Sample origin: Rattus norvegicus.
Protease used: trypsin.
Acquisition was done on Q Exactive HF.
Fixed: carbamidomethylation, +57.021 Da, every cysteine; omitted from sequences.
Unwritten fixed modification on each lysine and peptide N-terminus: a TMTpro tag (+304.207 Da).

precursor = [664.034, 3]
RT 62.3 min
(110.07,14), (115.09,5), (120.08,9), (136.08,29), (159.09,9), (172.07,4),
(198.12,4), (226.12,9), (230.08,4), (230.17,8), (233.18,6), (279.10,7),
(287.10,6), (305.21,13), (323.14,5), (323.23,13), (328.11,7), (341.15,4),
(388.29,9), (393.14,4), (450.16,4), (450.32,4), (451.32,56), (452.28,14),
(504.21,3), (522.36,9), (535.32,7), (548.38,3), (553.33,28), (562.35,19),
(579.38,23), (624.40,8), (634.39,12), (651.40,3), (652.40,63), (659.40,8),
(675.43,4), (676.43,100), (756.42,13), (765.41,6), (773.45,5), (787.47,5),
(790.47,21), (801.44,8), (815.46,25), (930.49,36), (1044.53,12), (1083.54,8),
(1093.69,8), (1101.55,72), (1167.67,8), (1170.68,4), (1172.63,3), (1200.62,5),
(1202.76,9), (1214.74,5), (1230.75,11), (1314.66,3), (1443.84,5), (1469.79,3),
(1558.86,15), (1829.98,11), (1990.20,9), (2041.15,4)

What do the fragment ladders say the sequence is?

Precursor at m/z 664.034 and 3+, hence neutral mass 1989.080 Da.

y-ion series, C-terminus onward, starting at 19.018 (water plus a proton):
y1 451.32: +432.30 = K(+304.21)
y2 579.38: +128.06 = Q
y3 676.43: +97.05 = P
y4 790.47: +114.04 = N
Remainder from the last y ion to MH+: 1199.62 = a stretch that the mass alone does not identify

The b ions, taken from the N-terminus, build up from a proton (1.007):
b1 452.28: +451.27 = F with the terminal +304.21
b2 553.33: +101.05 = T
b3 652.40: +99.07 = V
b4 815.46: +163.06 = Y
b5 930.49: +115.03 = D
b6 1044.53: +114.04 = N
b7 1101.55: +57.02 = G
b8 1200.62: +99.07 = V
b9 1314.66: +114.04 = N
Spacing between the final b ion and MH+ minus water: 657.42 = a stretch that the mass alone does not identify

The spectrum is assigned to FTVYDNGVNPQK, calculated mass 1989.082 Da.

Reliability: near certain
Matched peaks:
ion	m/z
Imm-F	120.08
Imm-Y	136.08
internal-NG	172.07
internal-PQ-CO	198.12
internal-PQ	226.12
internal-DN	230.08
internal-YD	279.10
internal-DNG	287.10
tag ion	305.21
internal-YDN	393.14
internal-YDNG	450.16
y1	451.32
b1	452.28
b2-H2O	535.32
b2	553.33
y2-NH3	562.35
y2	579.38
a3	624.40
b3-H2O	634.39
b3	652.40
y3-NH3	659.40
y3	676.43
y4-NH3	773.45
a4	787.47
y4	790.47
b4	815.46
b5	930.49
b6	1044.53
b7-H2O	1083.54
b7	1101.55
a8	1172.63
b8	1200.62
b9	1314.66